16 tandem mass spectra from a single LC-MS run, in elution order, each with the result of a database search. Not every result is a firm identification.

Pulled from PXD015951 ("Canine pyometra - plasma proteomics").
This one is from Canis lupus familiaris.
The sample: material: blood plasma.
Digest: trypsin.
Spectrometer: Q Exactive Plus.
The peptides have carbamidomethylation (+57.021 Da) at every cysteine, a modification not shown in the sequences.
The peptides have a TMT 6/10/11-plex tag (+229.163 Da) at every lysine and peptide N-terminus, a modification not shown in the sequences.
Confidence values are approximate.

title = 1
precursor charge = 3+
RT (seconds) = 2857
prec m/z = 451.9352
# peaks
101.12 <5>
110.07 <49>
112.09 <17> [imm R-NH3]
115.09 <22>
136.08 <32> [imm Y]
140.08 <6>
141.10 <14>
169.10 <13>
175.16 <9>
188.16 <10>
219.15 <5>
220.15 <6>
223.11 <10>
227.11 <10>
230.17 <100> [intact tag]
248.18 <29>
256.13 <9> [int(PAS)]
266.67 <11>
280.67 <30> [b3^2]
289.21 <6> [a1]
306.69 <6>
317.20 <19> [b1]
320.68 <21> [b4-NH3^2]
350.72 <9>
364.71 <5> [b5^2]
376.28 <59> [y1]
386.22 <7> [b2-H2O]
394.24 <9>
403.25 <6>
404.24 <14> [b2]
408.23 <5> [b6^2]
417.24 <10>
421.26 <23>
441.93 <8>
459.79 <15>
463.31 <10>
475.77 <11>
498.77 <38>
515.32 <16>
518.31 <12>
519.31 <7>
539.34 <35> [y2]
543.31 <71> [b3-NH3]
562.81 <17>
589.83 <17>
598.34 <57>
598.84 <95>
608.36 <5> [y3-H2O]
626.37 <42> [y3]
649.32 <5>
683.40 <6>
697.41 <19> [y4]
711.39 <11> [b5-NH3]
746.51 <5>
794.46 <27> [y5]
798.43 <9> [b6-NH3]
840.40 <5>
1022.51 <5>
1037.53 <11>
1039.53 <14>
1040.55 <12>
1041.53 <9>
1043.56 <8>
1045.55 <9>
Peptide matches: {"SSRPASYK": "confident"}

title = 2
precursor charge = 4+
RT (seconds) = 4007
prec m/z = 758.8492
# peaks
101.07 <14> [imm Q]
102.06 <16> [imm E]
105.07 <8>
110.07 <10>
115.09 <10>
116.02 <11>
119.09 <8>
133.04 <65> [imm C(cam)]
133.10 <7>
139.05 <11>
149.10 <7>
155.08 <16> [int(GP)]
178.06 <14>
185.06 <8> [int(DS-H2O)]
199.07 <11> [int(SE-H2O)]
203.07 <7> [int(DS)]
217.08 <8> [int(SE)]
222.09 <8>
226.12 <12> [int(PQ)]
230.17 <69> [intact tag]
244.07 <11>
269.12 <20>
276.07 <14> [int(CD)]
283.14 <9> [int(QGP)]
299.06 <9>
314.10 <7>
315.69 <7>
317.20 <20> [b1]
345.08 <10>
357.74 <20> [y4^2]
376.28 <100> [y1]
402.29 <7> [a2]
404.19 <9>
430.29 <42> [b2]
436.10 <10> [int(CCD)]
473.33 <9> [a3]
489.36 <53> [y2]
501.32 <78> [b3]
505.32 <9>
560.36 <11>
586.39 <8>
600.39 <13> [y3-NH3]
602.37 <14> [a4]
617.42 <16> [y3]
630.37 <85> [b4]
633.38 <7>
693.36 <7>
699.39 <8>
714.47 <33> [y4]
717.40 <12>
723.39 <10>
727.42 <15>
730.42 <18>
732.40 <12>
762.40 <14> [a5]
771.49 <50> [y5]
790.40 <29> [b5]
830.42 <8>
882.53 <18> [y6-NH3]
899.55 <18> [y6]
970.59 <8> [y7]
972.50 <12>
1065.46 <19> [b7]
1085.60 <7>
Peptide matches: {"SLAECCDSEDSTGCM(+15.99)NAQGPQLK": "fairly confident"}

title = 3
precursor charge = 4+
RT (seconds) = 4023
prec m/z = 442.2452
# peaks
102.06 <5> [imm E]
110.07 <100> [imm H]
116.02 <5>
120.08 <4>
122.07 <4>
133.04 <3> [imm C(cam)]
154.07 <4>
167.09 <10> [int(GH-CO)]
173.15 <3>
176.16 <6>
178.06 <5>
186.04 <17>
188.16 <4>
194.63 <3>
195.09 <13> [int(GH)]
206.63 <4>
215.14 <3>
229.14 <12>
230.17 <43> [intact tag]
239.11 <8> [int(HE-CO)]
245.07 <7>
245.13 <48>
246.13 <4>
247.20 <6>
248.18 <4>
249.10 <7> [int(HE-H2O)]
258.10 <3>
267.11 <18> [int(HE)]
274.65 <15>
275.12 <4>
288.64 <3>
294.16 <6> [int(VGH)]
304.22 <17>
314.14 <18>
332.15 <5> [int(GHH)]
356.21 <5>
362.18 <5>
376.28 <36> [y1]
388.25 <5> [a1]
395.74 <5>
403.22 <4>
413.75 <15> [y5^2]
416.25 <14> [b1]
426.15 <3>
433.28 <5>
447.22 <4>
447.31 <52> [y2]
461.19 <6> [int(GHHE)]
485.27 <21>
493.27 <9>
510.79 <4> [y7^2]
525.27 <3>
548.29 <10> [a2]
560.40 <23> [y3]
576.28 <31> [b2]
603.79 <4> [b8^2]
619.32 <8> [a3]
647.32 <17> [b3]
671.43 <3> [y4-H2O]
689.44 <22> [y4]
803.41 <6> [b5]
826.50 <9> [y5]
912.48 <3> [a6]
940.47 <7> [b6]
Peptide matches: {"WCAVGHHEIAK": "confident"}

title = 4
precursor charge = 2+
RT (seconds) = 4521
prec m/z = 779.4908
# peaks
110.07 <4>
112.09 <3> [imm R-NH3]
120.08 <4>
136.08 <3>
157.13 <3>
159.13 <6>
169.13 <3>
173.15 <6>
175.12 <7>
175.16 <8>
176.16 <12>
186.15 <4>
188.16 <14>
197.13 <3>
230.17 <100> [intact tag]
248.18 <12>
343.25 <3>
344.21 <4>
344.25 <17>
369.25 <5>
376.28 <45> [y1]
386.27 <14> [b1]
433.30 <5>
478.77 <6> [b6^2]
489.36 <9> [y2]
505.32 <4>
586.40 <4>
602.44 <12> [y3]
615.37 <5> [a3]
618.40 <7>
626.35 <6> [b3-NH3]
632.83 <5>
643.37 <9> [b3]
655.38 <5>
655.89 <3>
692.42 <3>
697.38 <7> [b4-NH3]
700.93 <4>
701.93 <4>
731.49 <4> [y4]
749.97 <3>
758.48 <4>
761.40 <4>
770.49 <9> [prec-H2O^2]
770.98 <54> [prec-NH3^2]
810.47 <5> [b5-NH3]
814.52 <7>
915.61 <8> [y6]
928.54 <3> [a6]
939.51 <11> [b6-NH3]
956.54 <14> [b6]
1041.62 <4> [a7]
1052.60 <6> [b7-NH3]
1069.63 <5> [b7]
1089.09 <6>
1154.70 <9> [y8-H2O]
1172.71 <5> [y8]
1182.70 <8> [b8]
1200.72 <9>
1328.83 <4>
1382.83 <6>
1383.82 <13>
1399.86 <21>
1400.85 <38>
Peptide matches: {"RQEALELIK": "confident"}

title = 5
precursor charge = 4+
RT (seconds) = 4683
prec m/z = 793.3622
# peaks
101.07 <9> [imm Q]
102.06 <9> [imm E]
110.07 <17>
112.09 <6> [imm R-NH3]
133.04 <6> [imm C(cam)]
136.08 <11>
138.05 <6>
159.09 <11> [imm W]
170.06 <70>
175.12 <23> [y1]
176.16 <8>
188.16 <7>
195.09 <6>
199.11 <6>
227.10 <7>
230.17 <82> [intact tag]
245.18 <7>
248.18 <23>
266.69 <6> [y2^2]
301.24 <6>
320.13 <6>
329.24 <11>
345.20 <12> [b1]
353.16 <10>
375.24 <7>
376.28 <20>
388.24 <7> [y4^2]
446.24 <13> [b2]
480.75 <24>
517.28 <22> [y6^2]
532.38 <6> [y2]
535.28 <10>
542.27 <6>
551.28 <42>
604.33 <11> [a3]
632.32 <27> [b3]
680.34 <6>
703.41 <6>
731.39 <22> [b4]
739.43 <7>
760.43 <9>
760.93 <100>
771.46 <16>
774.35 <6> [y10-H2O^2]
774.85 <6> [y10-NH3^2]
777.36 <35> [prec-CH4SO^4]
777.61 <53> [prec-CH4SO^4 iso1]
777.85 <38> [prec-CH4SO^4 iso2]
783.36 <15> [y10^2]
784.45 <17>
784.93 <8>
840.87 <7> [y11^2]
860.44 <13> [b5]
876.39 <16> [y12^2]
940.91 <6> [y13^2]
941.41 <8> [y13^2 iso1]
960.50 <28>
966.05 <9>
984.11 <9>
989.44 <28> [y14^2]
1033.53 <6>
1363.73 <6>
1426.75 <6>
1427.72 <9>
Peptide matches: {"DTWVEM(+15.99)WPEADECQDEENEKR": "confident"}

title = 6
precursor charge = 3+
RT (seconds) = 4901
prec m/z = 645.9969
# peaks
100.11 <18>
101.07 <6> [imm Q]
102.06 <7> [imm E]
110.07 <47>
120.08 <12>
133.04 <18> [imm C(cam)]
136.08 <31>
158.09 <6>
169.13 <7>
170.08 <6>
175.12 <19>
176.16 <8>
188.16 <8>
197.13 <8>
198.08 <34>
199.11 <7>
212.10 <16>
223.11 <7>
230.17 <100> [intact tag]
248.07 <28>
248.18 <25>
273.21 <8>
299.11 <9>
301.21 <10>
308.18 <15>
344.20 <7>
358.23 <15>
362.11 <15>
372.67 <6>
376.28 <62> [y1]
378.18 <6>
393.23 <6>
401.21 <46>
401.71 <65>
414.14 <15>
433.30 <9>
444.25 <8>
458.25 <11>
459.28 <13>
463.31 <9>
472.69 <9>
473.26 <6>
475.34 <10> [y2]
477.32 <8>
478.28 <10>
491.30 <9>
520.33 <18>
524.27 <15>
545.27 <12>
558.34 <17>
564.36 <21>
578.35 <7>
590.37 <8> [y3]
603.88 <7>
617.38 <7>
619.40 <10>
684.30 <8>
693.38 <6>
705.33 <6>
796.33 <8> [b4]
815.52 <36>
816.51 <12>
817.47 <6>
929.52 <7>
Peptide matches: {"MM(+15.99)QCLPNPEDVK": "tentative", "M(+15.99)MQCLPNPEDVK": "tentative"}
Positional isomers that this scan does not fully resolve.

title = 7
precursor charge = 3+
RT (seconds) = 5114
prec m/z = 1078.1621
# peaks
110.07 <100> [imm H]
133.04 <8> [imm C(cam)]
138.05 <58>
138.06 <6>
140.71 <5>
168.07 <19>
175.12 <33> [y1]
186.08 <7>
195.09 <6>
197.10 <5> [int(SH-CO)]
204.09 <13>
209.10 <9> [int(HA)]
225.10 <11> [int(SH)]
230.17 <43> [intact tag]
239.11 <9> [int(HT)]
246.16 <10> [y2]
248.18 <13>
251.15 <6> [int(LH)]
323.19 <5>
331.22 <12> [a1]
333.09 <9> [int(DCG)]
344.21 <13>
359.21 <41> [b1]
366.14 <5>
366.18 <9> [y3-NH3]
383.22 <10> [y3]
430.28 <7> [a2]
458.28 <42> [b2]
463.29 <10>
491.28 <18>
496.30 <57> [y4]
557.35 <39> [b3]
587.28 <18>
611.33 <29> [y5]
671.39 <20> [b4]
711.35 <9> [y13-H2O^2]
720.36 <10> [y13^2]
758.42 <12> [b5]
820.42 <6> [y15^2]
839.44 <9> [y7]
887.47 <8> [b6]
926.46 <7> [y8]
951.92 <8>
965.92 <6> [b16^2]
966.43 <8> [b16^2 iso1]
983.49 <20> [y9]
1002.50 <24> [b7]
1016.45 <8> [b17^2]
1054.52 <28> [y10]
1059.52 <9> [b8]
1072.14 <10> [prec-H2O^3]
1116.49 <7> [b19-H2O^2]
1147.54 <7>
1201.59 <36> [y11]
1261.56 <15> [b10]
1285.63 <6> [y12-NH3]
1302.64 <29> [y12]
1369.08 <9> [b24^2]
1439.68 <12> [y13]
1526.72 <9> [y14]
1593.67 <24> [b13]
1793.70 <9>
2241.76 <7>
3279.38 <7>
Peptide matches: {"EVVNSEDGSDCGDLSHTFAGSLDDLHAR": "confident"}

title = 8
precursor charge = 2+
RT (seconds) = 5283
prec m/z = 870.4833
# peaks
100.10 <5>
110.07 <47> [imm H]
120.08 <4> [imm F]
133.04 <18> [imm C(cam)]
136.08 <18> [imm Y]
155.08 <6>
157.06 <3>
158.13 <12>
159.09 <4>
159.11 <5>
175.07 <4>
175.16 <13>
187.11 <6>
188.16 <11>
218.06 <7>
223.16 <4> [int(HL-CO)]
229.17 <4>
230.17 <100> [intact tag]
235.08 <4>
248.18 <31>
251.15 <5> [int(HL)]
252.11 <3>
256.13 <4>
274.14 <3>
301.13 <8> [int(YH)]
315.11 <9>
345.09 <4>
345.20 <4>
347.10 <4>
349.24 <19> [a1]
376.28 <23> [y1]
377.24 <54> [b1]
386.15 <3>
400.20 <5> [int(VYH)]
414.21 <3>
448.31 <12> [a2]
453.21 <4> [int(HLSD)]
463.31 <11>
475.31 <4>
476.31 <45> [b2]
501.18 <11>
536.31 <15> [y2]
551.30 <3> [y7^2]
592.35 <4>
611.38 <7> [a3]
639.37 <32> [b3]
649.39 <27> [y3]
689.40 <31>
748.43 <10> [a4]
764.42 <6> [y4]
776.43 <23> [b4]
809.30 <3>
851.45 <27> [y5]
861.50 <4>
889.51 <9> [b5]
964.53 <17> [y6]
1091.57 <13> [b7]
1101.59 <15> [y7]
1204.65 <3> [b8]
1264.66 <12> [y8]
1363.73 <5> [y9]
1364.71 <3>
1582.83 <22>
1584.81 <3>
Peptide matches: {"FVYHLSDLCK": "confident"}

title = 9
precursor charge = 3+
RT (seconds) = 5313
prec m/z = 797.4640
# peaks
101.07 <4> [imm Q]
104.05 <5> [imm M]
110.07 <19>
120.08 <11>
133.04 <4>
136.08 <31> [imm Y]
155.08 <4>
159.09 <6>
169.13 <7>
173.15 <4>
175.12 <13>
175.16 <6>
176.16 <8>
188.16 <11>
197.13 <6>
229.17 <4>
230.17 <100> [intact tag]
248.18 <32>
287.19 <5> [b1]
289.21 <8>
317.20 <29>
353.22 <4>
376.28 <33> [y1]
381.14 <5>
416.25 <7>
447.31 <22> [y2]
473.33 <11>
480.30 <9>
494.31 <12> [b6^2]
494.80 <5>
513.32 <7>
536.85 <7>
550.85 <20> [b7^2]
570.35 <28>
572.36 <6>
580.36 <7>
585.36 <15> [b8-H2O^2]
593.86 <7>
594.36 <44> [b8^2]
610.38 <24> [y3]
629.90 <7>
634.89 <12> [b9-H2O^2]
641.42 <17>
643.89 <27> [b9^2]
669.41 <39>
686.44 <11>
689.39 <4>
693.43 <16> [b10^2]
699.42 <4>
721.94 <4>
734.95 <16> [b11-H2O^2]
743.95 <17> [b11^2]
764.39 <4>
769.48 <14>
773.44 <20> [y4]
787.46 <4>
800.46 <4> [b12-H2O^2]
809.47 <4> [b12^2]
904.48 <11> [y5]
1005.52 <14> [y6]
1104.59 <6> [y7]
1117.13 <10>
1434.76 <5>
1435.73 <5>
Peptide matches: {"GKGQGTLSVVTMYYAK": "confident"}

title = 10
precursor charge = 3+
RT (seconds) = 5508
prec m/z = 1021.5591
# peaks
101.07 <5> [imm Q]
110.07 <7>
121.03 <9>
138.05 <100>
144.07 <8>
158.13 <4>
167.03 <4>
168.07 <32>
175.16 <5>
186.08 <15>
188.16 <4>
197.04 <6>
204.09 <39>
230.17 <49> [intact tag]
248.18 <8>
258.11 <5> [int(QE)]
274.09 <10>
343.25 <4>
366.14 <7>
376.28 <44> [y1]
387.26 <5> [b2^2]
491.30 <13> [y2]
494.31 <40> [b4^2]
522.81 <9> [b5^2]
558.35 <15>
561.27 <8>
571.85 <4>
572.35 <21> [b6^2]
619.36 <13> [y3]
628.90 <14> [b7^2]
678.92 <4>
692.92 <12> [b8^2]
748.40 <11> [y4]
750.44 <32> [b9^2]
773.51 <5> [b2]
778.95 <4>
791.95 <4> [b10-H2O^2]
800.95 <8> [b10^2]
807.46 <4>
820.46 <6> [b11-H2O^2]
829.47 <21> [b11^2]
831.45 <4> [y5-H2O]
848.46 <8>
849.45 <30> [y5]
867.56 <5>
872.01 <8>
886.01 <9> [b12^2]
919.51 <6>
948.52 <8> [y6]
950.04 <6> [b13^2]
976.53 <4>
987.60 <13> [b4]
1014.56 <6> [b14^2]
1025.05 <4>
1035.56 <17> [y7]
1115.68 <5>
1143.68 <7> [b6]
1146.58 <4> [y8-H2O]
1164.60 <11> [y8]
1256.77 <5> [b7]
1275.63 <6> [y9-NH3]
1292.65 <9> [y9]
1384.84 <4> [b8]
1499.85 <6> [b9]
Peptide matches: {"WKVDGVIQDTGIQESVTEQDK": "confident"}

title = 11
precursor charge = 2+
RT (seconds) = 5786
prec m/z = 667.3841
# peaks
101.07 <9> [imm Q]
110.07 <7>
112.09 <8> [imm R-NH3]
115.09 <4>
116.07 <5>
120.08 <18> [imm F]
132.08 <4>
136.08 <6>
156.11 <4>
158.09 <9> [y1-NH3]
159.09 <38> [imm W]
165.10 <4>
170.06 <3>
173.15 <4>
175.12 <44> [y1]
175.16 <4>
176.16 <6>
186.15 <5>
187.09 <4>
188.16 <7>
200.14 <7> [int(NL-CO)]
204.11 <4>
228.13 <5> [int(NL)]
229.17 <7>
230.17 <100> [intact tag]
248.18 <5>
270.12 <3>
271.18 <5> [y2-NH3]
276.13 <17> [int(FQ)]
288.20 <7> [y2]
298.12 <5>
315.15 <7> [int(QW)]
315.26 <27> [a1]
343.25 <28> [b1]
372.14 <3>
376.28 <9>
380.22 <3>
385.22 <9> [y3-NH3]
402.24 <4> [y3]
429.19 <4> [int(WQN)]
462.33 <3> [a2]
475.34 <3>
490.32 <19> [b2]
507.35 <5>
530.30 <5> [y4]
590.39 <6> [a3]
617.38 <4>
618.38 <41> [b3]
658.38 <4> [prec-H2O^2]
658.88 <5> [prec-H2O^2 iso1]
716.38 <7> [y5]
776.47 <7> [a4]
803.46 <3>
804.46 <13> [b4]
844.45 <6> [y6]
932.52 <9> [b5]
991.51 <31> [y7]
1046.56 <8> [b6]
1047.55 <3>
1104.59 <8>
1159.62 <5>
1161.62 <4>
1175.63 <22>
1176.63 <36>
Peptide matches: {"IFQWQNLR": "confident"}

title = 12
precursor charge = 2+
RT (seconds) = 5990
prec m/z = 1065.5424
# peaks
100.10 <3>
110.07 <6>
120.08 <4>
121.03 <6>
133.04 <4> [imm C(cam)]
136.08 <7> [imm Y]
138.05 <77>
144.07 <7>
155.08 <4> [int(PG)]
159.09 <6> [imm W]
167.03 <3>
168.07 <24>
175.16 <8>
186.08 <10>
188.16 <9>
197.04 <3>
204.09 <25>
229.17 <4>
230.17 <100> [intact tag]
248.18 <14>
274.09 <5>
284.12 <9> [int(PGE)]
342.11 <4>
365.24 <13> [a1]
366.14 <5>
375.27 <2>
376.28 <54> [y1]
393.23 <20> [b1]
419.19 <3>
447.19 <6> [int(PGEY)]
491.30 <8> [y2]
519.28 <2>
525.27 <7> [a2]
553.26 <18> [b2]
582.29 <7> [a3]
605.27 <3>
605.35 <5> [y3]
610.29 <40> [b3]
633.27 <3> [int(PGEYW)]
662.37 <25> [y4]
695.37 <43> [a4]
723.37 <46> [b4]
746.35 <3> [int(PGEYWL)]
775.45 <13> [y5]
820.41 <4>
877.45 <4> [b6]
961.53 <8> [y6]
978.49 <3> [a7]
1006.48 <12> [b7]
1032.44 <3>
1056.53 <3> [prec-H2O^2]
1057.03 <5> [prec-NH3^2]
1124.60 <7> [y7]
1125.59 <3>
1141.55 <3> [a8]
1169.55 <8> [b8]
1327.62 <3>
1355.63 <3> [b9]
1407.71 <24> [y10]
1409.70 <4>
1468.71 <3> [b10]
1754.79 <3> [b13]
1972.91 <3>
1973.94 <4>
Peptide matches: {"YCGLPGEYWLGNDK": "confident"}

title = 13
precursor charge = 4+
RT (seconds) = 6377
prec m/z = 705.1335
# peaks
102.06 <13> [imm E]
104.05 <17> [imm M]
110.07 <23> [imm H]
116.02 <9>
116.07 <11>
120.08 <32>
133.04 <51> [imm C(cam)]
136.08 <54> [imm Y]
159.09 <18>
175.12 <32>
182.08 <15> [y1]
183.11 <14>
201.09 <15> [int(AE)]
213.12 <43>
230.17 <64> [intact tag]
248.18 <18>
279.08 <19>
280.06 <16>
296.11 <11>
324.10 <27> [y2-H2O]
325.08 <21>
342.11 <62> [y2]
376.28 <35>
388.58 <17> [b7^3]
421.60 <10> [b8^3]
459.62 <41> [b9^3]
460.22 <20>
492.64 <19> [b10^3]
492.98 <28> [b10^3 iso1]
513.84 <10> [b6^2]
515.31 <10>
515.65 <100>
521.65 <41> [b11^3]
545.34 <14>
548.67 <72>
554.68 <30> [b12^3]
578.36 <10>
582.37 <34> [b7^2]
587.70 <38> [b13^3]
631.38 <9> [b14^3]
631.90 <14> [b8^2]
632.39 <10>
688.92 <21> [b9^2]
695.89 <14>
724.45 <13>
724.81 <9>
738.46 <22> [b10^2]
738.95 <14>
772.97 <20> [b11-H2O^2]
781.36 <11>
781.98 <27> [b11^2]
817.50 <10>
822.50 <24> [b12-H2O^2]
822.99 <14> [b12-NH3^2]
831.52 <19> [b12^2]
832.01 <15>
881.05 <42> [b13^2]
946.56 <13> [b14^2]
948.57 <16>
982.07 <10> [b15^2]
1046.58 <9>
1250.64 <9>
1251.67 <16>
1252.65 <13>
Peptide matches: {"LAGKPTHVNVSVVMAEVDGICY": "confident"}

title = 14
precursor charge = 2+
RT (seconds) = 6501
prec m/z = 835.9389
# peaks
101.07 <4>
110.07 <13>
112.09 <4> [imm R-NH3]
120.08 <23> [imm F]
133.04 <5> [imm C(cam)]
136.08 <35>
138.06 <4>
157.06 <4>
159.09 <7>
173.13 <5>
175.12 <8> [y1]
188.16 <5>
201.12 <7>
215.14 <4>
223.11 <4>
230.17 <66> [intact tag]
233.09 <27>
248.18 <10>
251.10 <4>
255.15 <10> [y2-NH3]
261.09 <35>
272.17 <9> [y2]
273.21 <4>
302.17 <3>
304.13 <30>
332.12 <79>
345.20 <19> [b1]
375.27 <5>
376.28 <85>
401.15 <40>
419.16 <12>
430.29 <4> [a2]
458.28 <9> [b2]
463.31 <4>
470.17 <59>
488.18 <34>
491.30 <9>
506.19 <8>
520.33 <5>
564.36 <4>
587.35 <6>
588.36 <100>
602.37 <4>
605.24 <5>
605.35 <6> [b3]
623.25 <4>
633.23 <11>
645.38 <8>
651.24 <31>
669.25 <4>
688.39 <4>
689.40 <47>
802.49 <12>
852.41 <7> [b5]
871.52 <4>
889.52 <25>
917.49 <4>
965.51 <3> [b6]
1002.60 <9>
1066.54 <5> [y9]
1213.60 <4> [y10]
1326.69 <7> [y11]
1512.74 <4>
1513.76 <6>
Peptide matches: {"DLFSCISFTVPR": "fairly confident"}

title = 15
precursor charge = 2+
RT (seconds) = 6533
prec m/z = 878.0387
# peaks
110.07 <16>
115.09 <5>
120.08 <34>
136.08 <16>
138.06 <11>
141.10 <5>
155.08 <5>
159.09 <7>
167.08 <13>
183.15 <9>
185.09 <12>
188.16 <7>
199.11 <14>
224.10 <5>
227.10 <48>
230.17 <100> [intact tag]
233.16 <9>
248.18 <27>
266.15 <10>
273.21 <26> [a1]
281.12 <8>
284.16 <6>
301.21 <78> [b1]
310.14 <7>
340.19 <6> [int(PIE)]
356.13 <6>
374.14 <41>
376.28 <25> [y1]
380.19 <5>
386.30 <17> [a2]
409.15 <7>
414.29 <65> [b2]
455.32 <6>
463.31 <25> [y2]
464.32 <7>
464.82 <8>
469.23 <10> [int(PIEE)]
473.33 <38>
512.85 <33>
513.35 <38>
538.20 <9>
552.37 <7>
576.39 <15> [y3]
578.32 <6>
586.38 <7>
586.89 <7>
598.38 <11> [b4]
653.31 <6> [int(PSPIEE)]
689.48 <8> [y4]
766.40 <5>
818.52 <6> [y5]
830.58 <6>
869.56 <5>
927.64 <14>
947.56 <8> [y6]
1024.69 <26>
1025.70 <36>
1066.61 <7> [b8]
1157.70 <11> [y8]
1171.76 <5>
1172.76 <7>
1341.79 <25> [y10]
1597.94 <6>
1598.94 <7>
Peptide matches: {"ALPSPIEEIISK": "confident"}

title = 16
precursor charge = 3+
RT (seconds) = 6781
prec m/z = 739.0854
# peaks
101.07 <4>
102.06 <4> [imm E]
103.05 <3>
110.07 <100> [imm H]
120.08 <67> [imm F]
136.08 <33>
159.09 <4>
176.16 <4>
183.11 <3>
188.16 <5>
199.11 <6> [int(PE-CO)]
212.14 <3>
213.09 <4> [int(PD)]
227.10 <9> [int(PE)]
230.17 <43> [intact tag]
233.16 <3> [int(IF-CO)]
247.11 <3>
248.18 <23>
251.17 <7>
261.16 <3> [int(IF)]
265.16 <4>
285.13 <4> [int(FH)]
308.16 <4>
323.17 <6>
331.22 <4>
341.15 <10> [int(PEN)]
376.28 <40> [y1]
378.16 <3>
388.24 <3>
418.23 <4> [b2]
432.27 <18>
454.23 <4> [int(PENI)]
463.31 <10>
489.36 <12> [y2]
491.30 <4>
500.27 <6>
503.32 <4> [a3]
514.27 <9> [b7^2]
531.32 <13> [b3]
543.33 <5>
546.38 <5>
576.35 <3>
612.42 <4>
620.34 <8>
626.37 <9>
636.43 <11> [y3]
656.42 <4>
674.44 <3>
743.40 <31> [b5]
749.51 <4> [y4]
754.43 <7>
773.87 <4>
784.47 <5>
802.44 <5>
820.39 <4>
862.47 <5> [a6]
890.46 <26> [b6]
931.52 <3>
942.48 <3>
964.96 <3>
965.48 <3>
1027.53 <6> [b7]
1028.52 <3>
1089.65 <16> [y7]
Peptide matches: {"MGLPDFHVPENIFLK": "confident"}